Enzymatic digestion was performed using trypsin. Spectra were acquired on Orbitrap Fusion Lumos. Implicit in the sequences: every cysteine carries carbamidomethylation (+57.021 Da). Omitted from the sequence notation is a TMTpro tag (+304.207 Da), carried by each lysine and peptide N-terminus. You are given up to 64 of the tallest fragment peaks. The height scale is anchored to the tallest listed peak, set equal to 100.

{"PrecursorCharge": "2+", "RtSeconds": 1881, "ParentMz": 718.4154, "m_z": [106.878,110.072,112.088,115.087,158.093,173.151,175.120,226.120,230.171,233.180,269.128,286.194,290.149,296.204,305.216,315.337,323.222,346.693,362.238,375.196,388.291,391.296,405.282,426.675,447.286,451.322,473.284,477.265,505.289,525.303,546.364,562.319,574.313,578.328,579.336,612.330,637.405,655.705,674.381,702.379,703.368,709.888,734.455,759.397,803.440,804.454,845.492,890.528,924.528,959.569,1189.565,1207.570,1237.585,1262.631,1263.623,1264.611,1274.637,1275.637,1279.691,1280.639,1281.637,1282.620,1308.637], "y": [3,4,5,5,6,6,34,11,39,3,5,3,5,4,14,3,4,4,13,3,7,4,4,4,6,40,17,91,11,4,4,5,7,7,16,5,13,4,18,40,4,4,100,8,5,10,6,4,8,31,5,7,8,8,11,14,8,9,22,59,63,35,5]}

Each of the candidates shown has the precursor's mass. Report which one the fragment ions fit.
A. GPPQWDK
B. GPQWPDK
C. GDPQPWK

It's C: GDPQPWK.

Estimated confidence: 0.98
What each peak is: 305.22 -> cleaved tag; 362.24 -> b1; 451.32 -> y1; 477.27 -> b2; 574.31 -> b3; 637.41 -> y2; 674.38 -> a4; 702.38 -> b4; 734.46 -> y3; 845.49 -> y4-NH3; 959.57 -> y5